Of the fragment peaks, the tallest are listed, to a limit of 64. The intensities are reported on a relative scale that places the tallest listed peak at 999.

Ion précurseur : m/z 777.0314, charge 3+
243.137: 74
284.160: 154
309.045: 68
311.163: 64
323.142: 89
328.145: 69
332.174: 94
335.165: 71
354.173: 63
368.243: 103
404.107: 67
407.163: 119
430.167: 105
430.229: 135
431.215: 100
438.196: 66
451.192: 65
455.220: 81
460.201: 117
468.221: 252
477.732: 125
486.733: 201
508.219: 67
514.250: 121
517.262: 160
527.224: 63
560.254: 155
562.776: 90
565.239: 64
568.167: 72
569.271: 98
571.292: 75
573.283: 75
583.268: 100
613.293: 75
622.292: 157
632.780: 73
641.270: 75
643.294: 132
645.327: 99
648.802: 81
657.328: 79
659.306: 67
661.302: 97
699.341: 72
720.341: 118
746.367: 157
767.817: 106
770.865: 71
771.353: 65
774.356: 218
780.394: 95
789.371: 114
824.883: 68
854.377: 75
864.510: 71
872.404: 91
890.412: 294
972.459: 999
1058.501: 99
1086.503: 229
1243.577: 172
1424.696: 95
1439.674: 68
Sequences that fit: {"STIEETQTPANANPETQSPDAK": "confident, 99%"}
Modified residues: none
Calculated mass: 2328.0717 Da
Mass error: +0.3 ppm
Matched intensity: 55%
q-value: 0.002
Precursor neutral mass: 2328.072 Da
Order taken from the database: S1-E4, P9-A10, N11-A12, P14-E15, P19-K22
Fragment matches: 972.459 is y9, 890.412 is b8, 468.221 is PANAN internal, 1086.503 is y10, 486.733 is y9(2+), 1243.577 is b12, 517.262 is y5, 746.367 is y7, 560.254 is b5, 284.160 is b3-18, 430.229 is y4, 643.294 is b6-18, 477.732 is y9-18(2+), 720.341 is y14(2+), 460.201 is ETQT internal, 789.371 is b7, 431.215 is b4, 645.327 is y6, 1058.501 is b10, 661.302 is b6, 872.404 is b8-18, 770.865 is y15(2+), 1439.674 is y14, 771.353 is p-17(3+)

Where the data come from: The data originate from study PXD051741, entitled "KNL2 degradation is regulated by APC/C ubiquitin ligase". The biological source of the sample is Arabidopsis thaliana. The digest was prepared with trypsin. Recorded on maXis.